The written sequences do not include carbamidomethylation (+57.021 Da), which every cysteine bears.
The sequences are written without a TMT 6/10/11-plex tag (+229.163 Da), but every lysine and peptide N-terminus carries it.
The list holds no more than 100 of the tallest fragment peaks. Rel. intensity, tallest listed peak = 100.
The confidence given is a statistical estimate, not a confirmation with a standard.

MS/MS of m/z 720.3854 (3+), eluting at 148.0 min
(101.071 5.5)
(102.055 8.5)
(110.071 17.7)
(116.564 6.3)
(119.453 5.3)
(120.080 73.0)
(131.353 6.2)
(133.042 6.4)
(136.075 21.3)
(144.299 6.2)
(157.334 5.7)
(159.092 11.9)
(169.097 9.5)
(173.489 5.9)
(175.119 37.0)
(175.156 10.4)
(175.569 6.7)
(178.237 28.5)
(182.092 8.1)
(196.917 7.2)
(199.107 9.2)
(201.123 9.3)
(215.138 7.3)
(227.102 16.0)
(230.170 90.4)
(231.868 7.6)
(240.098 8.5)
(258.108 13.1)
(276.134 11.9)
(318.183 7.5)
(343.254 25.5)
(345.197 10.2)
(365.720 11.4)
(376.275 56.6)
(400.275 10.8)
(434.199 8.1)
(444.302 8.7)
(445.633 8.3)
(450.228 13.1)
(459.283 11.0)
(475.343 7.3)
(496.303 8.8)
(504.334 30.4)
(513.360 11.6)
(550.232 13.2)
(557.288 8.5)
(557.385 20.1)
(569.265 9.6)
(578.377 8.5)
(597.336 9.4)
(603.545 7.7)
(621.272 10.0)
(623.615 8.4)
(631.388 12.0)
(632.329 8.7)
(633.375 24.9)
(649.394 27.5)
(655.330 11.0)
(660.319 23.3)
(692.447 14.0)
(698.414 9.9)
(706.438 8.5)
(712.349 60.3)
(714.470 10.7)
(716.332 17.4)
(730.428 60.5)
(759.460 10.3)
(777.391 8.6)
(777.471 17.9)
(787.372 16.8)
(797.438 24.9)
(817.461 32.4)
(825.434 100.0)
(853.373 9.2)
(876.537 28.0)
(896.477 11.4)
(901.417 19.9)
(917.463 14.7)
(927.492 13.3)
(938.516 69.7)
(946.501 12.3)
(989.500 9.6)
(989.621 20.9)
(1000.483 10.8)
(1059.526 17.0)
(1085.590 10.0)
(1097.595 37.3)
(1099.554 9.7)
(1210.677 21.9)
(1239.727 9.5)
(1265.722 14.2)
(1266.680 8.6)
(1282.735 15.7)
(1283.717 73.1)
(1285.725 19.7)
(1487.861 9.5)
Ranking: {"DYFGLLFQESPEQK": "99%"}
PTMs: only the fixed ones; Formula: C95[13C]8H153N19[15N]2O29; Calculated mass: 2158.1352 Da; Intensity explained: 41%; Bonds covered: 12 of 13; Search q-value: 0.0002; Protein: FERM domain-containing protein (EPB41L2, A0ABI7X4X9); Species: Felis catus
Explained peaks: immonium Q 101.07, immonium E 102.06, immonium F 120.08, immonium Y 136.08, whole tag 230.17, FGL internal 318.18, b1+ 345.20, y4++ 365.72, y1+ 376.28, y2+ 504.33, y3+ 633.38, b3+ 655.33, b4+ 712.35, y4+ 730.43, a5+ 797.44, y5+ 817.46, b5+ 825.43, b6+ 938.52, y6+ 946.50, b7+ 1085.59

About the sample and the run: The biological source of the sample is Felis catus. Conditions of this sample: material: kidney medulla. Digestion was done with trypsin. Acquired on Orbitrap Fusion Lumos.